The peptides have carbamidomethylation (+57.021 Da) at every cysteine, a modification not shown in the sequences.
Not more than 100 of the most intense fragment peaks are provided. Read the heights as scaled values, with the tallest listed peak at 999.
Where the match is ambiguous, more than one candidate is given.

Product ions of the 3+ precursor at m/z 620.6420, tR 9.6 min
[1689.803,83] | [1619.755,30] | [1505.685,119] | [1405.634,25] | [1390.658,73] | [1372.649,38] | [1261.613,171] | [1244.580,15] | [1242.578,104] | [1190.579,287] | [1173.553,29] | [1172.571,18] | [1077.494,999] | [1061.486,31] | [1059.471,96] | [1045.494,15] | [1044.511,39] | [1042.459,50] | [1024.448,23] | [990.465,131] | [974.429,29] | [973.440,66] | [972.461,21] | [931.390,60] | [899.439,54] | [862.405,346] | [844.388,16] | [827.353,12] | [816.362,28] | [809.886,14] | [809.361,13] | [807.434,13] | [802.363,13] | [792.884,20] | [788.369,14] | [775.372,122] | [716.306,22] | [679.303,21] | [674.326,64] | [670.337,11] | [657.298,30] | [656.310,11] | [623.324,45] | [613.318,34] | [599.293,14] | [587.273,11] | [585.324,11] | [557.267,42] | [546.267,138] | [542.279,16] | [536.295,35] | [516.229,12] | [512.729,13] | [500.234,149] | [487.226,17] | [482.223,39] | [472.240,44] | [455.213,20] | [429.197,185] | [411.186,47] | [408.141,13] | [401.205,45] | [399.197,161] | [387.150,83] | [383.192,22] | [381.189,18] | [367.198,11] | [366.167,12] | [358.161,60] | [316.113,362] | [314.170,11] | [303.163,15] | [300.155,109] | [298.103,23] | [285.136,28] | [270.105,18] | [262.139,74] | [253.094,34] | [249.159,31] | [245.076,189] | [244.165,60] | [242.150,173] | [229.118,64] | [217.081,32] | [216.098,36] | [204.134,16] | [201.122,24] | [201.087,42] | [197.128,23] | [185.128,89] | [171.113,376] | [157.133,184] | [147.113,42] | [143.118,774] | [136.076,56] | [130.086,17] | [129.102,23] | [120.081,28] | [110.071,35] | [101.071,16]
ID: AVALDEAISQSTQFHDK (very strong)
Calculated monoisotopic mass: 1858.9061 Da; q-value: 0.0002; Observed mass: 1858.904 Da; Order not shown by the fragments: A1-V2
Annotated peaks:
147.113: y1
262.139: y2
399.197: y3
546.267: y4
674.326: y5
775.372: y6
862.405: y7
990.465: y8
1077.494: y9
1190.579: y10
1261.613: y11
1390.658: y12
1505.685: y13
809.886: y14^2
1689.803: y15
171.113: b2
242.150: b3
670.337: b7
129.102: y1-H2O
130.086: y1-NH3
381.189: y3-H2O
656.310: y5-H2O
657.298: y5-NH3
844.388: y7-H2O
972.461: y8-H2O
973.440: y8-NH3
487.226: y8-NH3^2
1172.571: y10-H2O
1173.553: y10-NH3
587.273: y10-NH3^2
1244.580: y11-NH3
1372.649: y12-H2O
143.118: a2
157.133: internal AL-CO
185.128: internal AL
201.087: internal EA
201.122: internal IS
216.098: internal SQ
217.081: internal DE-CO
229.118: internal LD
245.076: internal DE
253.094: internal HD
285.136: internal FH
298.103: internal DEA-H2O
300.155: internal ALD
314.170: internal EAI
316.113: internal DEA
358.161: internal LDE
401.205: internal EAIS
429.197: internal ALDE
101.071: imm(Q)
110.071: imm(H)
120.081: imm(F)

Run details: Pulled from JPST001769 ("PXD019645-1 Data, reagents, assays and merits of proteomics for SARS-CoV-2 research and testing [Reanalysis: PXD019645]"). The enzyme used for digestion was trypsin. The mass spectrometer used for acquisition was Orbitrap Fusion Lumos.